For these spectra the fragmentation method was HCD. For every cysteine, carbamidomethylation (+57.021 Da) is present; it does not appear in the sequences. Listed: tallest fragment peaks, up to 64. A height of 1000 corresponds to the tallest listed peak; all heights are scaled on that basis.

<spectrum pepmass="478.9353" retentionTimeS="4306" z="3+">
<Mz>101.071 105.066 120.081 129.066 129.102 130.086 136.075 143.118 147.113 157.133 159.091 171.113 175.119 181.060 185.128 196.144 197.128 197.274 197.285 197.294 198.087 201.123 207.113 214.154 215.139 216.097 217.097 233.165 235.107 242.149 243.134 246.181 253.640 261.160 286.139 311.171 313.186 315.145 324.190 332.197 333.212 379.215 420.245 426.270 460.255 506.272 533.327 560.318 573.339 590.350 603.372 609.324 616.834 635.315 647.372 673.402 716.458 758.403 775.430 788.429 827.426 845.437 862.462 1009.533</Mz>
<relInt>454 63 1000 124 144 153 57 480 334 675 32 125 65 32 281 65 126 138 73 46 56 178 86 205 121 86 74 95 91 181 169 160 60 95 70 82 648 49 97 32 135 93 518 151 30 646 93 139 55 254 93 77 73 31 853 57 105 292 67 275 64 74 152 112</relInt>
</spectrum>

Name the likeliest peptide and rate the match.
ALQIFSQGGISSVK, probability 99%

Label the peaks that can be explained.
101.071: immonium Q | 120.081: immonium F | 129.102: y_1-H2O | 130.086: y_1-NH3 | 143.118: internal-GI-CO | 147.113: y_1 | 157.133: a_2 | 171.113: internal-GI | 185.128: b_2 | 198.087: internal-SQ-H2O | 201.123: internal-IS | 207.113: internal-FS-CO | 214.154: internal-LQ-CO | 216.097: internal-SQ | 217.097: internal-FS-H2O | 233.165: internal-IF-CO | 235.107: internal-FS | 242.149: internal-LQ | 246.181: y_2 | 261.160: internal-IF | 313.186: b_3 | 324.190: y_7++ | 333.212: y_3 | 379.215: y_8-H2O++ | 420.245: y_4 | 426.270: b_4 | 533.327: y_5 | 573.339: b_5 | 590.350: y_6 | 616.834: y_12-H2O++ | 647.372: y_7 | 758.403: y_8-NH3 | 775.430: y_8 | 788.429: b_7 | 862.462: y_9 | 1009.533: y_10

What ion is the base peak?
The ion immonium F accounts for m/z 120.081: the immonium ion of phenylalanine.

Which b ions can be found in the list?
b2, b3, b4, b5 and b7.